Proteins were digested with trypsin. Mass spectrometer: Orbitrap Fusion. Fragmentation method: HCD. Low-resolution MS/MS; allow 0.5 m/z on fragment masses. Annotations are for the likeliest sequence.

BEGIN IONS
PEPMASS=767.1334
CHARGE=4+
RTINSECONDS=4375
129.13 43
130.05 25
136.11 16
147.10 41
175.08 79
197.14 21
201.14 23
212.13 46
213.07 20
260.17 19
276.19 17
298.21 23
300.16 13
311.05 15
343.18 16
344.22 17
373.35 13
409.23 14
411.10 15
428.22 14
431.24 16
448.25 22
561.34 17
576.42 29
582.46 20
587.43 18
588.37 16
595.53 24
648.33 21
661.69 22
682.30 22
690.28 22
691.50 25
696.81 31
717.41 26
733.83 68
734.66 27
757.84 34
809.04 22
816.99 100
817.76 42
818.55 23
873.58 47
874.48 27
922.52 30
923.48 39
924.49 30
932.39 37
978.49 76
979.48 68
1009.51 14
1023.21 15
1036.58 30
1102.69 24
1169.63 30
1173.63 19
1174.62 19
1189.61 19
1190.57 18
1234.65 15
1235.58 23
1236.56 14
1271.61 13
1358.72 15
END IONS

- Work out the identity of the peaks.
  147.10 y1 +K; 260.17 y2 +L; 648.33 y5 +EQM; 932.39 y7 +HF; 1102.69 y9 +GI; 1173.63 y10 +A; 587.43 y10++; 816.99 y14++; 873.58 y15++ +L; 696.81 y18+++ +PNM; 576.42 b6; 978.49 b10; 1189.61 b12 +PN; 595.53 b12++; 717.41 b14++ +ML; 757.84 b22+++; 129.13 y1-H2O; 809.04 b16-H2O++; 1190.57 b12 13C

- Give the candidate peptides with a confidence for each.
  KPGPPVLSSDPNMLSNEEAGIHFEQMLK, probability 0.99

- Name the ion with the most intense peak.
  m/z 816.99 is labelled y14++, which refers to the last 14 residues (SNEEAGIHFEQMLK), charge 2+.